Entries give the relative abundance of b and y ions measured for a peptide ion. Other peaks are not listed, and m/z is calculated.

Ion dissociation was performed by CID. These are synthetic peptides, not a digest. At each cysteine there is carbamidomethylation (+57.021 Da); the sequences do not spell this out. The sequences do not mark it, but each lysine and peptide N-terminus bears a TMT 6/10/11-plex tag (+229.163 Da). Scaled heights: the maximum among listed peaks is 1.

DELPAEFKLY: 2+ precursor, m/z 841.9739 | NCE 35
1096.624 ... 1.00 (y7)
474.240 ... 0.63 (b2)
587.324 ... 0.53 (b3)
751.437 ... 0.49 (b9++)
694.895 ... 0.45 (b8++)
345.197 ... 0.24 (b1)
799.492 ... 0.24 (y4)
1209.708 ... 0.23 (y8)
884.456 ... 0.18 (b6)
1338.751 ... 0.13 (y9)
652.423 ... 0.10 (y3)
755.414 ... 0.07 (b5)
1031.525 ... 0.07 (b7)
928.534 ... 0.06 (y5)
999.571 ... 0.05 (y6)
684.377 ... 0.03 (b4)

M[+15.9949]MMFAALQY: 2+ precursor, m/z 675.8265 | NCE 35
843.407 ... 1.00 (y7)
928.429 ... 0.07 (b6)
1041.513 ... 0.03 (b7)
857.392 ... 0.02 (b5)
310.140 ... 0.01 (y2)

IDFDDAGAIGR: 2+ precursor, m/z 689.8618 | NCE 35
544.320 ... 1.00 (y6)
835.404 ... 0.90 (b5)
659.347 ... 0.52 (y7)
458.281 ... 0.38 (b2)
720.377 ... 0.36 (b4)
921.442 ... 0.31 (y9)
1036.469 ... 0.19 (y10)
1034.499 ... 0.13 (b8)
343.254 ... 0.09 (b1)
1204.605 ... 0.07 (b10)
1147.583 ... 0.06 (b9)
605.350 ... 0.05 (b3)
963.462 ... 0.05 (b7)
473.283 ... 0.03 (y5)
774.374 ... 0.03 (y8)
906.441 ... 0.03 (b6)
345.224 ... 0.02 (y3)
416.262 ... 0.02 (y4)

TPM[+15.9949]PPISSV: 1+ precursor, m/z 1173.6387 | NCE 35
599.340 ... 1.00 (y6)
843.428 ... 0.78 (y8)
882.496 ... 0.19 (b6)
575.306 ... 0.18 (b3)
1056.560 ... 0.15 (b8)
969.528 ... 0.14 (b7)
502.287 ... 0.02 (y5)
672.359 ... 0.01 (b4)
746.375 ... 0.01 (y7)

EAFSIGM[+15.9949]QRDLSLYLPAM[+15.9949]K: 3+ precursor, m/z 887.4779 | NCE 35
985.516 ... 1.00 (b15++)
691.401 ... 0.56 (y4)
928.974 ... 0.44 (b14++)
690.843 ... 0.11 (b10++)
847.443 ... 0.11 (b13++)

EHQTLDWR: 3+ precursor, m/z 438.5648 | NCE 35
477.248 ... 1.00 (b6++)
361.198 ... 0.93 (y2)
478.241 ... 0.43 (y7++)
496.272 ... 0.31 (b2)
312.669 ... 0.24 (b3++)
363.193 ... 0.21 (b4++)
476.225 ... 0.13 (y3)
690.357 ... 0.13 (y5)
589.309 ... 0.10 (y4)
409.711 ... 0.09 (y6++)
248.639 ... 0.05 (b2++)
175.119 ... 0.04 (y1)
570.288 ... 0.04 (b7++)
359.213 ... 0.03 (b1)
624.330 ... 0.02 (b3)
295.158 ... 0.01 (y4++)
345.682 ... 0.01 (y5++)

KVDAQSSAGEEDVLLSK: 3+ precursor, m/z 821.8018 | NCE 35
887.965 ... 1.00 (b13++)
944.507 ... 0.97 (b14++)
838.431 ... 0.88 (b12++)
1001.049 ... 0.63 (b15++)
576.392 ... 0.51 (y3)
689.476 ... 0.49 (y4)
463.308 ... 0.48 (y2)
401.265 ... 0.33 (b3++)
780.917 ... 0.32 (b11++)
716.396 ... 0.22 (b10++)
889.454 ... 0.22 (y15++)
1044.565 ... 0.20 (b16++)
376.276 ... 0.19 (y1)
788.544 ... 0.19 (y5)
587.428 ... 0.12 (b1)
623.364 ... 0.12 (b8++)
651.875 ... 0.11 (b9++)
801.523 ... 0.11 (b3)
903.571 ... 0.11 (y6)
1218.678 ... 0.10 (y9)
1032.614 ... 0.09 (y7)
544.329 ... 0.08 (b6++)
1662.875 ... 0.07 (y14)
500.813 ... 0.06 (b5++)
688.877 ... 0.03 (y11++)
1161.656 ... 0.03 (y8)
1289.715 ... 0.03 (y10)
609.843 ... 0.02 (y9++)
872.561 ... 0.02 (b4)
1087.651 ... 0.02 (b6)
1174.683 ... 0.02 (b7)
1245.720 ... 0.02 (b8)
1376.747 ... 0.02 (y11)
1463.779 ... 0.02 (y12)
343.752 ... 0.01 (b2++)
436.784 ... 0.01 (b4++)
645.361 ... 0.01 (y10++)
686.497 ... 0.01 (b2)
1302.742 ... 0.01 (b9)

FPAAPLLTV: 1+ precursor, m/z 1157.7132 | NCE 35
616.366 ... 1.00 (b4)
939.586 ... 0.92 (b7)
1040.634 ... 0.54 (b8)
781.482 ... 0.50 (y8)
826.502 ... 0.43 (b6)
545.328 ... 0.31 (b3)
377.239 ... 0.20 (b1)
542.355 ... 0.18 (y5)
474.291 ... 0.05 (b2)
613.392 ... 0.04 (y6)
713.418 ... 0.04 (b5)

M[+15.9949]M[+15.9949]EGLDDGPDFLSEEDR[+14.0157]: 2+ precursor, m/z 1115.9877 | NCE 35
1178.532 ... 1.00 (y10)
1053.443 ... 0.52 (b7)
909.431 ... 0.34 (y7)
1293.559 ... 0.30 (y11)
938.416 ... 0.15 (b6)
1322.544 ... 0.11 (b10)
1578.692 ... 0.07 (y14)
589.770 ... 0.04 (y10++)
1408.586 ... 0.04 (y12)
649.279 ... 0.02 (y5)
653.284 ... 0.02 (b3)
762.363 ... 0.02 (y6)
823.389 ... 0.02 (b5)
1024.458 ... 0.02 (y8)
1121.511 ... 0.02 (y9)
1582.697 ... 0.02 (b12)
433.204 ... 0.01 (y3)
1469.613 ... 0.01 (b11)
1854.770 ... 0.01 (y16)
1927.814 ... 0.01 (b15)